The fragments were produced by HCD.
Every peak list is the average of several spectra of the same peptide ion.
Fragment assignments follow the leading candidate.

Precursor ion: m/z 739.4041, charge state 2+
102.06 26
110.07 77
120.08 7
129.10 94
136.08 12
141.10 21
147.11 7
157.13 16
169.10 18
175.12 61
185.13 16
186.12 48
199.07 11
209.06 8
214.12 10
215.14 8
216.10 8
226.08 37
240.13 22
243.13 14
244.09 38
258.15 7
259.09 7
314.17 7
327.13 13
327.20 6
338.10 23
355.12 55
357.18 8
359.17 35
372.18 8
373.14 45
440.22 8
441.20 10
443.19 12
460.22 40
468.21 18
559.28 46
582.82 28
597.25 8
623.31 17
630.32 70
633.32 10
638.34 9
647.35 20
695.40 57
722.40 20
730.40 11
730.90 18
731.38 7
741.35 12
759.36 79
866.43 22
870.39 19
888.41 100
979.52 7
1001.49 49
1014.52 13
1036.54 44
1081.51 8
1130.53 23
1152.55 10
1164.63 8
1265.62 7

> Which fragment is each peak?
y1 +R: 175.12
y5: 623.31
y7 +KD: 866.43
y8 +I: 979.52
y9 +G: 1036.54
y10 +K: 1164.63
y10^2: 582.82
y11^2 +E: 647.35
b2 +AL: 185.13
b3 +E: 314.17
y11-H2O^2: 638.34
a2: 157.13
precursor-H2O^2: 730.40
imm(E): 102.06
imm(F): 120.08
precursor-H2O^2 13C: 730.90

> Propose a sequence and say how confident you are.
ALEKGIKDVSFDR [confident, 99%]

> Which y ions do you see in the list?
y1, y5, y7, y8, y9, y10 and y11.

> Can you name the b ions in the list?
b2 and b3.